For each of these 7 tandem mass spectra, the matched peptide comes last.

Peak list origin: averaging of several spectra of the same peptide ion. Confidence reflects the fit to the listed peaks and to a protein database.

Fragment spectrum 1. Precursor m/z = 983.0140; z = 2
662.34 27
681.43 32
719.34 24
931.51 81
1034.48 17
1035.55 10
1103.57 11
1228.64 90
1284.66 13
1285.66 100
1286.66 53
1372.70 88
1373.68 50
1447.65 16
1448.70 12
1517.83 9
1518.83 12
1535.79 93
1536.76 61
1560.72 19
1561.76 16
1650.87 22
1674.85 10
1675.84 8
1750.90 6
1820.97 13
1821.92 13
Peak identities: y4 at 681.43 | y6 at 931.51 | y9 at 1228.64 | y10 at 1285.66 | y11 at 1372.70 | y12 at 1535.79 | y13 at 1650.87 | b9 at 1034.48 | b11 at 1284.66 | b12 at 1447.65 | b13 at 1560.72 | b14 at 1674.85 | y12-H2O at 1517.83 | y12-NH3 at 1518.83 | b5-H2O at 662.34 | b6-H2O at 719.34 | b10-H2O at 1103.57 | b9 isotope at 1035.55 | y10 isotope at 1286.66 | y11 isotope at 1373.68 | b12 isotope at 1448.70 | y12 isotope at 1536.76 | b13 isotope at 1561.76 | b14 isotope at 1675.84
Top candidate: (+144.10)-AVDYSGPSLSYYINK(+144.10)
Match probability: 0.99
PTMs: an iTRAQ 4-plex tag on the N-terminus and an iTRAQ 4-plex tag on K15 | Theoretical neutral mass: 1964.0135 Da

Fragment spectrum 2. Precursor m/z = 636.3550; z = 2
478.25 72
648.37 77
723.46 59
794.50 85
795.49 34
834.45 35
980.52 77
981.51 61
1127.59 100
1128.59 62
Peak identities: y4 at 723.46 | y5 at 794.50 | y7 at 980.52 | b3 at 478.25 | b5 at 648.37 | b6 at 834.45 | y5 isotope at 795.49
Top candidate: (+144.10)-FGEAVWFK(+144.10)
Match probability: 0.99
PTMs: an iTRAQ 4-plex tag on the N-terminus and an iTRAQ 4-plex tag on K8 | Theoretical neutral mass: 1270.6954 Da

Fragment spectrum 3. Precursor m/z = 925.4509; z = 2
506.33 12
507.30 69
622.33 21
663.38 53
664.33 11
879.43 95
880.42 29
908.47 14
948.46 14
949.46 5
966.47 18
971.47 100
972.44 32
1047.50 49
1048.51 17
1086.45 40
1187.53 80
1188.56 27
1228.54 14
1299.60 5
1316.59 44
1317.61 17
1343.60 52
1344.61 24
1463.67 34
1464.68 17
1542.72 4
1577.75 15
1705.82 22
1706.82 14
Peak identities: y3 at 507.30 | y4 at 622.33 | y7 at 971.47 | y8 at 1086.45 | y9 at 1187.53 | y10 at 1316.59 | y11 at 1463.67 | b4 at 663.38 | b6 at 879.43 | b7 at 966.47 | b9 at 1228.54 | b10 at 1343.60 | y10-NH3 at 1299.60 | b7-H2O at 948.46 | b8-H2O at 1047.50 | b12-NH3 at 1542.72 | a3 at 506.33 | b4 isotope at 664.33 | b6 isotope at 880.42 | y7 isotope at 972.44 | b8-H2O isotope at 1048.51 | y9 isotope at 1188.56 | y10 isotope at 1317.61 | b10 isotope at 1344.61 | y11 isotope at 1464.68
Top candidate: (+144.10)-ELFETDSVYDSEK(+144.10)
Match probability: 0.99
PTMs: an iTRAQ 4-plex tag on the N-terminus and an iTRAQ 4-plex tag on K13 | Theoretical neutral mass: 1848.8873 Da

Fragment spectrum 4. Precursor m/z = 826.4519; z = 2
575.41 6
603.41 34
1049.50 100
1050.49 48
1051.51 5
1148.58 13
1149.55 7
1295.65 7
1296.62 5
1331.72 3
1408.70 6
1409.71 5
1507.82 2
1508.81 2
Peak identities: y8 at 1049.50 | y9 at 1148.58 | y10 at 1295.65 | y11 at 1408.70 | b4 at 603.41 | a4 at 575.41 | y8 isotope at 1050.49 | y9 isotope at 1149.55 | y10 isotope at 1296.62 | y11 isotope at 1409.71
Top candidate: (+144.10)-VLFVPWVETDFR
Match probability: 0.90
PTMs: an iTRAQ 4-plex tag on the N-terminus | Theoretical neutral mass: 1650.8892 Da

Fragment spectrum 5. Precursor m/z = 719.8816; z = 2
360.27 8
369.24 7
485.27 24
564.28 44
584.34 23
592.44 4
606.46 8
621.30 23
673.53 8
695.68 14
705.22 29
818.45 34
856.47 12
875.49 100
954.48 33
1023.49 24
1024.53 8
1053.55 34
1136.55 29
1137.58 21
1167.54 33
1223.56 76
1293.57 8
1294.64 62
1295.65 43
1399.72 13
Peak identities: y4 at 485.27 | y5 at 584.34 | y7 at 818.45 | y8 at 875.49 | y11 at 1136.55 | y12 at 1223.56 | b3 at 360.27 | b5 at 564.28 | b6 at 621.30 | b9 at 954.48 | b10 at 1053.55 | b11 at 1167.54 | y3-NH3 at 369.24 | y11 isotope at 1137.58
Top candidate: (+144.10)-ASGGFGSFVVNPR
Match probability: 0.99
PTMs: an iTRAQ 4-plex tag on the N-terminus | Theoretical neutral mass: 1437.7486 Da

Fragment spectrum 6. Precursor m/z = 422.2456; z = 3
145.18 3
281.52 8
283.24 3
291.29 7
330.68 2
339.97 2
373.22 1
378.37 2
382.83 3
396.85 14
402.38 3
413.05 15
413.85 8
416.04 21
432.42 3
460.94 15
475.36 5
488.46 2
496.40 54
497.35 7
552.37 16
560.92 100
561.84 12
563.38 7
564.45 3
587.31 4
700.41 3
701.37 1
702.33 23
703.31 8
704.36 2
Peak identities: y1 at 291.29 | y2 at 563.38 | y5^2 at 396.85 | y6^2 at 432.42 | y7^2 at 460.94 | y8^2 at 496.40 | b6 at 587.31 | b7 at 702.33 | y2 isotope at 564.45 | b7 isotope at 703.31
Top candidate: (+144.10)-EAGAGGDK(+144.10)K(+144.10)
Match probability: 0.99
PTMs: an iTRAQ 4-plex tag on the N-terminus, an iTRAQ 4-plex tag on K8 and an iTRAQ 4-plex tag on K9 | Theoretical neutral mass: 1263.7148 Da

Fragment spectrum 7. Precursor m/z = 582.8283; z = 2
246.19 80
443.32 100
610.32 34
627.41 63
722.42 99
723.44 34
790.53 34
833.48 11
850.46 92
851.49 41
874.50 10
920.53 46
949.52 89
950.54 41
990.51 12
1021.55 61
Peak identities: y2 at 246.19 | y6 at 722.42 | y7 at 850.46 | y8 at 949.52 | b3 at 443.32 | b5 at 627.41 | b6 at 790.53 | b8 at 990.51 | y7-NH3 at 833.48 | y6 isotope at 723.44 | y7 isotope at 851.49 | y8 isotope at 950.54
Top candidate: (+144.10)-AVQIAYEAR
Match probability: 0.99
PTMs: an iTRAQ 4-plex tag on the N-terminus | Theoretical neutral mass: 1163.6421 Da

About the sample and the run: Biological source: Arabidopsis thaliana. Fragmentation: CID. Fragment tolerance: 0.5 m/z.